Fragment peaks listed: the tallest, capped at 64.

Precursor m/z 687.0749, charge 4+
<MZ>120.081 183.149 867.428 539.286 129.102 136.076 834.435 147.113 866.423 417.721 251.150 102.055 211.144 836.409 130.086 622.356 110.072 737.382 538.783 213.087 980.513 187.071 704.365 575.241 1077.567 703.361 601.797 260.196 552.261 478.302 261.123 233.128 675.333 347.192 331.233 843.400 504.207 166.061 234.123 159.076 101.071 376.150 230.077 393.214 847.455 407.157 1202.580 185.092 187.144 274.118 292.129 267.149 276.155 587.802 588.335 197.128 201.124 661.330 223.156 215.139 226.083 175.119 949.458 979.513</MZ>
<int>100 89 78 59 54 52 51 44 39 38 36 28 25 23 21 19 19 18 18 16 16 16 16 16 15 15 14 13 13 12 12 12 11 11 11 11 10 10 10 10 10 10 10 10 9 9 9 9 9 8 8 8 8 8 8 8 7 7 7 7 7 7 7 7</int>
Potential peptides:
- LHGYKEDPYVFFGENDPDYQAIK (confidence 0.99)
Calculated monoisotopic mass: 2744.2758 Da | Explained intensity: 48% | Bond coverage: 12 of 22 | Protein: tRNA (cytosine(34)-C(5))-methyltransferase (Nsun2, Q9W4M9) | Protein positions: 484-506 | Protein's organism: Drosophila melanogaster
Peak annotations: 101.071 [imm(Q)], 102.055 [imm(E)], 110.072 [imm(H)], 120.081 [imm(F)], 129.102 [y1-H2O], 130.086 [y1-NH3], 136.076 [imm(Y)], 147.113 [y1], 223.156 [a2], 251.150 [b2], 260.196 [y2], 331.233 [y3], 376.150 [int. DPY], 407.157 [int. DYQ], 417.721 [y7 2+], 504.207 [int. PDYQ], 552.261 [b9 2+], 601.797 [b10 2+], 622.356 [y5], 675.333 [b11 2+], 737.382 [y6], 834.435 [y7], 843.400 [b7], 949.458 [y8], 1202.580 [b10]

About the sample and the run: The sample under study is from Drosophila melanogaster. Protein digestion was performed with trypsin. MS instrument: Q Exactive | fragmentation: HCD.